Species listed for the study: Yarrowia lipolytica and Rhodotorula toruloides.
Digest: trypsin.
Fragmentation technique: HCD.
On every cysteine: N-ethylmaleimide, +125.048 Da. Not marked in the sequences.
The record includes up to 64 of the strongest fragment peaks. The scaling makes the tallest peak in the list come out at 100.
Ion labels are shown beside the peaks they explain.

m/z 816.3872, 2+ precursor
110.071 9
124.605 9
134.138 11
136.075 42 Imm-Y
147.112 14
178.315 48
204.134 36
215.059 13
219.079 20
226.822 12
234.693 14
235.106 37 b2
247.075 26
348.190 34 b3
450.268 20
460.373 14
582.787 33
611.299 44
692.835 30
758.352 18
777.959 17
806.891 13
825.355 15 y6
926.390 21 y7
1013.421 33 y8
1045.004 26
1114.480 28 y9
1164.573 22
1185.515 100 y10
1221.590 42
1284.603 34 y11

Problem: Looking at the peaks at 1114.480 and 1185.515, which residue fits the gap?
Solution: The spacing of 71.035 matches alanine (A), whose residue mass is 71.037.

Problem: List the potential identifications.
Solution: YALVATSTDYDAWR
Posterior probability: 99%
Alternative assignments: none close

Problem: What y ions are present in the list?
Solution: y6, y7, y8, y9, y10 and y11.

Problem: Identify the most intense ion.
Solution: m/z 1185.515 is y10: the last 10 residues (ATSTDYDAWR), charge 1+.